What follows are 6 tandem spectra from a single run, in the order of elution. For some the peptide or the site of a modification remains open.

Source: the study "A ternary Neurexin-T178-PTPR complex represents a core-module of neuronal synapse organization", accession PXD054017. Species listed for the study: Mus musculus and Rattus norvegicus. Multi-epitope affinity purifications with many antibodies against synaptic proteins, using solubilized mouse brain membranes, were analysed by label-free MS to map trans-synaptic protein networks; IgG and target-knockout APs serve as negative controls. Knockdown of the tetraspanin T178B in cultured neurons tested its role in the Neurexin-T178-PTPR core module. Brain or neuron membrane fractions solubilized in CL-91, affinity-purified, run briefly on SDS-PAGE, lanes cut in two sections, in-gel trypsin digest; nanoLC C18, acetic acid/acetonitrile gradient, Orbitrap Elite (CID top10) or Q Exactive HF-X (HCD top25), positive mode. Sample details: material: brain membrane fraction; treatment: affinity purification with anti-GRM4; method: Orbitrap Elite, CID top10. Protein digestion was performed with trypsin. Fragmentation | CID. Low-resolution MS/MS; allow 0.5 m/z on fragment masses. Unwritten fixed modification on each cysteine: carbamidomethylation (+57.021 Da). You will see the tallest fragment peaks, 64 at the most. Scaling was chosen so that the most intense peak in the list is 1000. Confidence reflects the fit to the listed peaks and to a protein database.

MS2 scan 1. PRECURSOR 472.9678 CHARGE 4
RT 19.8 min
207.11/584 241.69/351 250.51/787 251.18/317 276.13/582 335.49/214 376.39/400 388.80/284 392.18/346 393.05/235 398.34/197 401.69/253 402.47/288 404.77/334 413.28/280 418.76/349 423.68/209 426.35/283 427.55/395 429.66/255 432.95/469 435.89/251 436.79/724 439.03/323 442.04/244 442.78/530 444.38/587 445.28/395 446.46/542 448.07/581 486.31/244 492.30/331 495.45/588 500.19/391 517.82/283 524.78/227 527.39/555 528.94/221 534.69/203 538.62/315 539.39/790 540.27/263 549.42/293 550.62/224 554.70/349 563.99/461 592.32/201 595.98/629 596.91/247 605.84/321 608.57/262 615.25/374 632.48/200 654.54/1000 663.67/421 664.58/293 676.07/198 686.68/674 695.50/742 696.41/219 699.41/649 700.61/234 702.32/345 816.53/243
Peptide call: [Formyl]-SRPGLCHM[Oxidation]YKDSHTR
ID confidence: likely, 65%
Runners-up: S[Formyl]RPGLCHM[Oxidation]YKDSHTR, long shot, 20%
Assigned peaks, taking the likeliest candidate: y2 276.13; y3 413.28; b7^2 418.76; b8^2 492.30; y4 500.19; y8^2 527.39; y9^2 595.98; y5 615.25; y10^2 676.07; b11^2 695.50

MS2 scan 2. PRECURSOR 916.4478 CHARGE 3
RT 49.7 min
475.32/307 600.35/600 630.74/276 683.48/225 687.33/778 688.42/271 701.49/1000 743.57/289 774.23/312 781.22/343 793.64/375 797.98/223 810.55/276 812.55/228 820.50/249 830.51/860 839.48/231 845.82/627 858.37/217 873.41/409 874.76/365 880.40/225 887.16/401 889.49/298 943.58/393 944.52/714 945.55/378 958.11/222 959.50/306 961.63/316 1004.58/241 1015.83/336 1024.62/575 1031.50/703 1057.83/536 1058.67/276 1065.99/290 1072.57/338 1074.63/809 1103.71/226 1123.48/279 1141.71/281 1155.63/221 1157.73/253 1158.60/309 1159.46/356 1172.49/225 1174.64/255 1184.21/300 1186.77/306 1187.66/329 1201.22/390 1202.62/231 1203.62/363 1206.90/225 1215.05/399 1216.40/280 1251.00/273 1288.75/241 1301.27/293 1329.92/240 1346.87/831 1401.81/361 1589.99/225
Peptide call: GNFRPN[Deamidated]GEAKSELCENLETPALATK
ID confidence: very likely, 90%
Assigned peaks: b4 475.32; y6 600.35; y7-H2O 683.48; b6 687.33; b6+i 688.42; y7 701.49; b14^2 781.22; y22^3 or b22^3 810.55; y8-H2O 812.55; y8 830.51; b15^2 845.82; b8 873.41; y9 943.58; b9 944.52; b9+i 945.55; b17^2 959.50; y19^2 1031.50; y10 1057.83; y10+i 1058.67; b10 1072.57; b19^2 1074.63; b20^2 1123.48; b21^2 1158.60; b11 1159.46; y11 1186.77; y22^2 or b22^2 1215.05; b23^2 1251.00; y23^2 or b12 1288.75; b24^2 1301.27; b13 1401.81

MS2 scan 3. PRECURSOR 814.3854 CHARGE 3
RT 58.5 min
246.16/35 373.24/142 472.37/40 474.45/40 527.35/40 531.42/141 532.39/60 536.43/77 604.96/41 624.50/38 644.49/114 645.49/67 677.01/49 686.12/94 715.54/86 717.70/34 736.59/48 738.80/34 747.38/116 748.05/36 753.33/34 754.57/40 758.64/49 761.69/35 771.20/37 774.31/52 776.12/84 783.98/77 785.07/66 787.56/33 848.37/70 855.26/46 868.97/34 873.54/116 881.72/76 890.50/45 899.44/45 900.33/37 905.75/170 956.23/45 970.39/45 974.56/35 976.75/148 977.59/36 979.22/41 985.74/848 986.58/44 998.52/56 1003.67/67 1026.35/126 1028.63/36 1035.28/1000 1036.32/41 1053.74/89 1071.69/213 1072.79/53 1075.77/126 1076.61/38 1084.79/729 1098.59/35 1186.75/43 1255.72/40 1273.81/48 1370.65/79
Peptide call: no confident match

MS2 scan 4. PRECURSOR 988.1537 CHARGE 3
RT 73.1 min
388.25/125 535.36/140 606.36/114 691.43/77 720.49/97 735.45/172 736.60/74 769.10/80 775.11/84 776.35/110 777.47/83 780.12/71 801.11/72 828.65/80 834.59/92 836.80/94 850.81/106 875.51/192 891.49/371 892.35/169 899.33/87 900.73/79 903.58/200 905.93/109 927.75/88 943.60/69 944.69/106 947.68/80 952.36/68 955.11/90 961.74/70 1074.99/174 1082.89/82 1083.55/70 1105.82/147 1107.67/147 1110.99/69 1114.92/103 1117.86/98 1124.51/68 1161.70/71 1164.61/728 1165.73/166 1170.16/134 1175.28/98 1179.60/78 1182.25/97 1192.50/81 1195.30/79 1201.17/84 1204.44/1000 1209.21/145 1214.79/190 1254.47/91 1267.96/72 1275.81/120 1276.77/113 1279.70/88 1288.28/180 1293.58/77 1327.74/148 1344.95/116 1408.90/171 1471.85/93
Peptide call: ALKWNYVST[Formyl]LASEGSYGESGVEAFIQK
ID confidence: long shot, 30%
Runners-up: ALKWNYVS[Formyl]TLASEGSYGESGVEAFIQK, long shot, 30%; [Formyl]-ALKWNYVSTLASEGSYGESGVEAFIQK, long shot, 10%; ALKWNYVSTLAS[Formyl]EGSYGESGVEAFIQK, long shot, 5%
Assigned peaks, taking the likeliest candidate: y3 388.25; y4 535.36; y5 606.36; y6 735.45; b14^2 775.11; b6 776.35; y15^2 801.11; y7 834.59; b7 875.51; y8 891.49; y8+i 892.35; y10 1107.67; b21^2 1114.92; y11 1164.61; y11+i 1165.73; b22-H2O^2 1170.16; b23^2 1214.79; b11 1275.81; b11+i 1276.77; b24^2 1288.28; y12 1327.74; b25^2 1344.95; b26^2 1408.90; y14 1471.85

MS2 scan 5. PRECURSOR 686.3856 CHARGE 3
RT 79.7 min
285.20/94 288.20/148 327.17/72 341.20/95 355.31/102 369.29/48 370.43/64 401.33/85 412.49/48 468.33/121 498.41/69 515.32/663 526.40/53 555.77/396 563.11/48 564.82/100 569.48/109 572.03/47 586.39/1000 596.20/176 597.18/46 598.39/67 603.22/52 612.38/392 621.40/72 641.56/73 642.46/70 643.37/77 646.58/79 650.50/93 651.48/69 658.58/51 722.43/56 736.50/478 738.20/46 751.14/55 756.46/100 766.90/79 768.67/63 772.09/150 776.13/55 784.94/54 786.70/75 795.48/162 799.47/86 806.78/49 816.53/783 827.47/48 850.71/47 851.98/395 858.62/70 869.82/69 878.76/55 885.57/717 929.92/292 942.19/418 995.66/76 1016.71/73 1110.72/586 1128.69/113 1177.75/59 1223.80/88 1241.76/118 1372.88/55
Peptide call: VVGVIGASGSSVS[Formyl]IMVANILR
ID confidence: toss-up, 50%
Runners-up: VVGVIGASGSS[Formyl]VSIMVANILR, long shot, 25%; VVGVIGASGS[Formyl]SVSIMVANILR, long shot, 5%; VVGVIGAS[Formyl]GSSVSIMVANILR, long shot, 5%
Assigned peaks, taking the likeliest candidate: y2 288.20; b4 355.31; y3 401.33; b5 468.33; y4 515.32; b13-H2O^2 555.77; b13^2 564.82; y5 586.39; b14-H2O^2 612.38; b14^2 621.40; y12-H2O^2 650.50; b16^2 736.50; y15^2 766.90; b17^2 772.09; y16^2 795.48; y7-NH3 799.47; y7 816.53; b10 827.47; y17^2 851.98; b19^2 885.57; y19^2 929.92; b20^2 942.19; b12-H2O 995.66; b13 1128.69; b14 1241.76; b15 1372.88

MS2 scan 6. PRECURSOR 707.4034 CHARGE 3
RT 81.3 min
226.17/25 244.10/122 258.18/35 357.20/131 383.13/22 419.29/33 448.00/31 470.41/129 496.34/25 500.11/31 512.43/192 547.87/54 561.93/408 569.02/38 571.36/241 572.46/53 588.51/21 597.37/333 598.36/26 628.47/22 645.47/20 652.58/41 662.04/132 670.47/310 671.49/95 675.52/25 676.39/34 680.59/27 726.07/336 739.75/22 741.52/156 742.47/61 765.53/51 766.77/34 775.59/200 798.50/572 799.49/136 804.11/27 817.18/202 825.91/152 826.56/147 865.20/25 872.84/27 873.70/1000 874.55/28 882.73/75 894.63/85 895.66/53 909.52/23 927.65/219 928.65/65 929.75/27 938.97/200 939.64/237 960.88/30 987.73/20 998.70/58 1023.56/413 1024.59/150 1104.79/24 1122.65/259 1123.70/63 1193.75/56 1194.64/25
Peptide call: [Formyl]-SAPVLRLEEVAEGAVTILPK
ID confidence: toss-up, 45%
Runners-up: S[Formyl]APVLRLEEVAEGAVTILPK, long shot, 35%
Assigned peaks, taking the likeliest candidate: y2-H2O 226.17; y2 244.10; y3 357.20; b4 383.13; y4 470.41; b5 496.34; b9^2 512.43; b10^2 561.93; y5 571.36; y5+i 572.46; b11^2 597.37; b12^2 662.04; y6 670.47; y6+i 671.49; b14^2 726.07; y7 741.52; y7+i 742.47; b7 765.53; b15^2 775.59; y8 798.50; y8+i 799.49; b16-H2O^2 817.18; b16^2 825.91; b17-H2O^2 873.70; b17^2 882.73; b8 894.63; b8+i 895.66; y9-H2O 909.52; y9 927.65; y9+i 928.65; b18^2 938.97; b19^2 987.73; y10 998.70; b9 1023.56; b9+i 1024.59; b10 1122.65; b10+i 1123.70; b11 1193.75; b11+i 1194.64